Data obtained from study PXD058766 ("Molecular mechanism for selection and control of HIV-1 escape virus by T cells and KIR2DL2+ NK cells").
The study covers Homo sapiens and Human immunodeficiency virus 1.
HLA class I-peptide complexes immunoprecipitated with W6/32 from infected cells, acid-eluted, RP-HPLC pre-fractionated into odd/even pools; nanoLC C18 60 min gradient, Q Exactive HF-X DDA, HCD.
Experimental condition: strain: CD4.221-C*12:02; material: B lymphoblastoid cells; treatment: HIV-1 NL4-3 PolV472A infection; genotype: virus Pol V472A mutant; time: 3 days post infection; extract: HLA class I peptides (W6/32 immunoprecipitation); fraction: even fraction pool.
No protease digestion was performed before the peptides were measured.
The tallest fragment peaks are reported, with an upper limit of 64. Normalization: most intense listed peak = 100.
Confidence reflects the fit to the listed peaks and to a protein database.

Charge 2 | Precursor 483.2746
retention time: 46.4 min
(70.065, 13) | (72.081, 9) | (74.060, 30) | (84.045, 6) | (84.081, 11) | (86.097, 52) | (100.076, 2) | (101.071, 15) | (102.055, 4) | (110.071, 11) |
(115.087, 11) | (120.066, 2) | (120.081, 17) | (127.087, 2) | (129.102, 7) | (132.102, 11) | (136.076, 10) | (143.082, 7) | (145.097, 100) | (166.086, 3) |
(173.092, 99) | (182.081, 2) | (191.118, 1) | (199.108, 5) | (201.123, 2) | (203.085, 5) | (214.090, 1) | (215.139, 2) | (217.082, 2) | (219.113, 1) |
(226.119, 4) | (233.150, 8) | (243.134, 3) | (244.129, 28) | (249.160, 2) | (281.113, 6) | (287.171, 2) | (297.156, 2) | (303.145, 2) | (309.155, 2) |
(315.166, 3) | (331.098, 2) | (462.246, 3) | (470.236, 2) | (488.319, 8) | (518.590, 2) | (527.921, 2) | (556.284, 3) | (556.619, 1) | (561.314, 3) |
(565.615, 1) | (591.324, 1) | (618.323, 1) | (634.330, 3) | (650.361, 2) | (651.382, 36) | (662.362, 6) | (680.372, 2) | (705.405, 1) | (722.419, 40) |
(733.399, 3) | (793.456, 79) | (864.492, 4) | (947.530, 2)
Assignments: 132.10 y1 +L | 233.15 y2 +T | 488.32 y4 +RV | 651.38 y5 +Y | 722.42 y6 +A | 793.46 y7 +A | 864.49 y8 +A | 173.09 b2 +TA | 244.13 b3 +A | 315.17 b4 +A | 634.33 b6 +YR | 733.40 b7 +V | 215.14 y2-H2O | 226.12 b3-H2O | 297.16 b4-H2O | 309.16 b6-NH3^2 | 74.06 a1 | 145.10 a2 | 287.17 a4 | 705.41 a7 | 115.09 internal-AA-CO | 143.08 internal-AA | 201.12 internal-VT | 462.25 internal-AAYR | 72.08 imm V | 86.10 imm L/I | 136.08 imm Y
Match: TAAAYRVTL [confident, 99%]
Mods: none
Matched intensity: 79%
Bond coverage: 8 of 8
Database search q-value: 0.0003
Source protein: NADH dehydrogenase [ubiquinone] 1 alpha subcomplex subunit 11 (NDUFA11, Q86Y39)
Precursor neutral mass: 964.535 Da
Residues the ladder does not order: none